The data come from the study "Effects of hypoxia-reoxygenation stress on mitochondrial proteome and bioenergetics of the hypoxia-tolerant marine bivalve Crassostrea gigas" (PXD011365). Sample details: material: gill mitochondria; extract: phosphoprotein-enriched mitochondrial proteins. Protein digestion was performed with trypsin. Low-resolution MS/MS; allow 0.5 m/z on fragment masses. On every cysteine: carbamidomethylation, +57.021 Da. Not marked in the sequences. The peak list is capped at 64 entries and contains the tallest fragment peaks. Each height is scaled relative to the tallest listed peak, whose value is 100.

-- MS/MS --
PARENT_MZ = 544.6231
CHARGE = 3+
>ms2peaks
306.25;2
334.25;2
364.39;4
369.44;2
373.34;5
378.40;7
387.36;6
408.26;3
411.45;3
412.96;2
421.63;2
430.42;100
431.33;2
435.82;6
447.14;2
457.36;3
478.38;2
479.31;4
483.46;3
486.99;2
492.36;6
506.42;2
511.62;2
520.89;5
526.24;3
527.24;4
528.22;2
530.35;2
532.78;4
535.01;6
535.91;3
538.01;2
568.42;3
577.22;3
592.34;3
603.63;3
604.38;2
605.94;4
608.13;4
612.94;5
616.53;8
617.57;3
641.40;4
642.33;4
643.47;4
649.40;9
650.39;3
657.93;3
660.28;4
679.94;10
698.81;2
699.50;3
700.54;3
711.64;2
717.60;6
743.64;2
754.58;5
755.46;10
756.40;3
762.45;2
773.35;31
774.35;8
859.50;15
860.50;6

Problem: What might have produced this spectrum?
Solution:
#1 SHNSFSIPIGIAFNK (confidence 99%)

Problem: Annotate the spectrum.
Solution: y8 2+ = 430.42 | y4 = 479.31 | y5 = 592.34 | y6 = 649.40 | y6 isotope = 650.39 | b6 = 660.28 | b7-H2O = 755.46 | b7-H2O isotope = 756.40 | y7 = 762.45 | b7 or y14 2+ = 773.35 | y8 = 859.50 | y8 isotope = 860.50

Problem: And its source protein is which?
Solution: Transmembrane protein 106B (A0A8W8MBJ3), residues 217 to 231 (shared; other genes: 2).

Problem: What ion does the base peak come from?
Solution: The signal at m/z 430.42 is annotated y8 2+: the last 8 residues (PIGIAFNK), charge 2+.

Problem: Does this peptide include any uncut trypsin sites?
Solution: Zero.

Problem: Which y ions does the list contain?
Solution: y4, y5, y6, y7 and y8.